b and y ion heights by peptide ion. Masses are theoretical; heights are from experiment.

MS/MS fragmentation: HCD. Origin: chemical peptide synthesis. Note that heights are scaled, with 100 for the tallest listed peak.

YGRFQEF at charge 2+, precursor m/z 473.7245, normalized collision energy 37
Ion at 166.086, int. 100.0 y1
Ion at 221.092, int. 4.0 b2
Ion at 262.634, int. 4.0 b4(2+)
Ion at 326.664, int. 4.0 b5(2+)
Ion at 377.193, int. 39.0 b3
Ion at 524.262, int. 25.0 b4
Ion at 652.320, int. 50.0 b5
Ion at 726.357, int. 6.0 y5
Ion at 781.363, int. 21.0 b6
Ion at 783.378, int. 39.0 y6

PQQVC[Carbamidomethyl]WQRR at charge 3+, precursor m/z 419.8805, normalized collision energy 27
Ion at 175.119, int. 5.0 y1
Ion at 226.119, int. 11.0 b2
Ion at 323.183, int. 1.0 y4(2+)
Ion at 354.177, int. 3.0 b3
Ion at 403.198, int. 4.0 y5(2+)
Ion at 452.732, int. 12.0 y6(2+)
Ion at 516.761, int. 75.0 y7(2+)
Ion at 580.791, int. 100.0 y8(2+)

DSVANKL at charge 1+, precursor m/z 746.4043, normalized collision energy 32
Ion at 203.066, int. 30.8 b2
Ion at 260.197, int. 100.0 y2
Ion at 302.135, int. 90.8 b3
Ion at 373.172, int. 75.4 b4
Ion at 374.240, int. 70.8 y3
Ion at 445.277, int. 61.5 y4
Ion at 487.215, int. 20.0 b5
Ion at 544.345, int. 15.4 y5
Ion at 615.310, int. 10.8 b6
Ion at 631.377, int. 23.1 y6

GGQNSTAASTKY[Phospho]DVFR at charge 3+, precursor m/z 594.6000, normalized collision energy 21
Ion at 115.050, int. 6.0 b2
Ion at 243.109, int. 14.0 b3
Ion at 357.152, int. 6.0 b4
Ion at 444.184, int. 3.0 b5
Ion at 504.731, int. 2.0 y7(2+)
Ion at 545.231, int. 4.0 b6
Ion at 548.247, int. 8.0 y8(2+)
Ion at 583.766, int. 11.0 y9(2+)
Ion at 619.284, int. 17.0 y10(2+)
Ion at 669.808, int. 33.0 y11(2+)
Ion at 713.324, int. 51.0 y12(2+)
Ion at 770.346, int. 100.0 y13(2+)
Ion at 779.312, int. 2.0 y5
Ion at 834.375, int. 5.0 y14(2+)

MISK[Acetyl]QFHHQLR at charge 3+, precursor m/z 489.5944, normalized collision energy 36
Ion at 175.119, int. 46.0 y1
Ion at 245.132, int. 15.0 b2
Ion at 277.164, int. 15.0 y4(2+)
Ion at 288.203, int. 20.0 y2
Ion at 345.693, int. 13.0 y5(2+)
Ion at 416.262, int. 37.0 y3
Ion at 419.228, int. 4.0 y6(2+)
Ion at 483.257, int. 4.0 y7(2+)
Ion at 553.320, int. 100.0 y4
Ion at 568.310, int. 23.0 y8(2+)
Ion at 611.826, int. 76.0 y9(2+)
Ion at 668.368, int. 12.0 y10(2+)
Ion at 690.379, int. 75.0 y5
Ion at 837.448, int. 62.0 y6
Ion at 965.506, int. 51.0 y7

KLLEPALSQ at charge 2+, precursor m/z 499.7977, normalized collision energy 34
Ion at 147.076, int. 83.0 y1
Ion at 234.108, int. 100.0 y2
Ion at 242.186, int. 5.0 b2
Ion at 291.186, int. 3.0 b5(2+)
Ion at 326.705, int. 1.0 b6(2+)
Ion at 347.193, int. 5.0 y3
Ion at 355.270, int. 10.0 b3
Ion at 426.763, int. 2.0 b8(2+)
Ion at 484.313, int. 26.0 b4
Ion at 515.282, int. 18.0 y5
Ion at 581.366, int. 2.0 b5
Ion at 652.403, int. 32.0 b6
Ion at 765.487, int. 28.0 b7
Ion at 852.519, int. 11.0 b8

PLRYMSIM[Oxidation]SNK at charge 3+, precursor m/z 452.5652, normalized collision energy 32
Ion at 147.113, int. 100.0 y1
Ion at 184.126, int. 6.9 b3(2+)
Ion at 211.144, int. 16.7 b2
Ion at 248.115, int. 2.8 y4(2+)
Ion at 261.156, int. 33.3 y2
Ion at 265.658, int. 23.6 b4(2+)
Ion at 304.657, int. 6.9 y5(2+)
Ion at 331.178, int. 18.1 b5(2+)
Ion at 348.188, int. 48.6 y3
Ion at 367.245, int. 30.6 b3
Ion at 374.694, int. 51.4 b6(2+)
Ion at 495.223, int. 73.6 y4
Ion at 504.754, int. 9.7 b8(2+)
Ion at 530.309, int. 25.0 b4
Ion at 573.276, int. 26.4 y9(2+)
Ion at 605.291, int. 2.8 b10(2+)
Ion at 608.307, int. 16.7 y5
Ion at 629.818, int. 76.4 y10(2+)
Ion at 661.349, int. 34.7 b5
Ion at 695.339, int. 30.6 y6
Ion at 748.381, int. 95.8 b6
Ion at 826.380, int. 2.8 y7
Ion at 861.465, int. 33.3 b7
Ion at 989.443, int. 2.8 y8
Ion at 1008.501, int. 4.2 b8

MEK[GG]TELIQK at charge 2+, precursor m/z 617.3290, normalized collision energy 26
Ion at 147.113, int. 34.0 y1
Ion at 261.090, int. 38.0 b2
Ion at 275.171, int. 40.0 y2
Ion at 388.255, int. 22.0 y3
Ion at 487.287, int. 70.0 y7(2+)
Ion at 501.340, int. 22.0 y4
Ion at 503.228, int. 59.0 b3
Ion at 551.809, int. 32.0 y8(2+)
Ion at 604.276, int. 8.0 b4
Ion at 630.382, int. 24.0 y5
Ion at 731.430, int. 100.0 y6
Ion at 733.319, int. 12.0 b5
Ion at 846.403, int. 23.0 b6
Ion at 959.487, int. 40.0 b7
Ion at 973.568, int. 90.0 y7
Ion at 1087.545, int. 23.0 b8
Ion at 1102.610, int. 31.0 y8

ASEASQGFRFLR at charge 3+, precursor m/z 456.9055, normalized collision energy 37
Ion at 159.076, int. 25.0 b2
Ion at 175.119, int. 61.0 y1
Ion at 288.119, int. 8.0 b3
Ion at 288.203, int. 9.0 y2
Ion at 296.190, int. 2.0 y4(2+)
Ion at 369.724, int. 2.0 y5(2+)
Ion at 398.235, int. 16.0 y6(2+)
Ion at 435.271, int. 17.0 y3
Ion at 462.264, int. 10.0 y7(2+)
Ion at 505.780, int. 45.0 y8(2+)
Ion at 541.299, int. 100.0 y9(2+)
Ion at 605.820, int. 50.0 y10(2+)
Ion at 649.336, int. 34.0 y11(2+)
Ion at 795.462, int. 2.0 y6

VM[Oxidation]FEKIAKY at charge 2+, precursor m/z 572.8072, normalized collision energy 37
Ion at 182.081, int. 100.0 y1
Ion at 247.111, int. 81.0 b2
Ion at 310.176, int. 80.0 y2
Ion at 381.213, int. 44.0 y3
Ion at 394.180, int. 24.0 b3
Ion at 449.755, int. 8.0 y7(2+)
Ion at 482.270, int. 11.0 b8(2+)
Ion at 494.297, int. 26.0 y4
Ion at 523.222, int. 15.0 b4
Ion at 523.273, int. 9.0 y8(2+)
Ion at 622.392, int. 34.0 y5
Ion at 651.317, int. 7.0 b5
Ion at 751.435, int. 24.0 y6
Ion at 764.401, int. 13.0 b6
Ion at 835.438, int. 10.0 b7
Ion at 898.503, int. 46.0 y7
Ion at 1045.539, int. 5.0 y8

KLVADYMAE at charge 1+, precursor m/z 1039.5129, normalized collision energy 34
Ion at 148.060, int. 5.0 y1
Ion at 219.098, int. 11.0 y2
Ion at 242.186, int. 23.0 b2
Ion at 341.255, int. 71.0 b3
Ion at 350.138, int. 100.0 y3
Ion at 412.292, int. 86.0 b4
Ion at 513.201, int. 5.0 y4
Ion at 527.319, int. 95.0 b5
Ion at 690.382, int. 84.0 b6
Ion at 821.423, int. 75.0 b7
Ion at 892.460, int. 42.0 b8

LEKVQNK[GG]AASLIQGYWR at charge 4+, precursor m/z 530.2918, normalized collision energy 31
Ion at 175.119, int. 11.0 y1
Ion at 243.134, int. 10.0 b2
Ion at 262.634, int. 2.0 y3(2+)
Ion at 291.145, int. 1.0 y4(2+)
Ion at 355.174, int. 6.0 y5(2+)
Ion at 361.198, int. 17.0 y2
Ion at 371.229, int. 5.0 b3
Ion at 395.219, int. 2.0 b10(3+)
Ion at 411.716, int. 3.0 y6(2+)
Ion at 470.297, int. 7.0 b4
Ion at 477.772, int. 1.0 b7(2+)
Ion at 513.291, int. 3.0 b8(2+)
Ion at 524.262, int. 12.0 y3
Ion at 548.809, int. 6.0 b9(2+)
Ion at 581.283, int. 100.0 y4
Ion at 583.313, int. 10.0 y14(3+)
Ion at 592.325, int. 14.0 b10(2+)
Ion at 598.356, int. 9.0 b5
Ion at 648.867, int. 25.0 b11(2+)
Ion at 705.409, int. 4.0 b12(2+)
Ion at 709.342, int. 97.0 y5
Ion at 712.399, int. 6.0 b6
Ion at 822.426, int. 8.0 y6
Ion at 954.537, int. 3.0 b7
Ion at 1022.542, int. 2.0 y8
Ion at 1025.574, int. 3.0 b8
Ion at 1096.611, int. 2.0 b9
Ion at 1183.643, int. 2.0 b10
Ion at 1296.727, int. 2.0 b11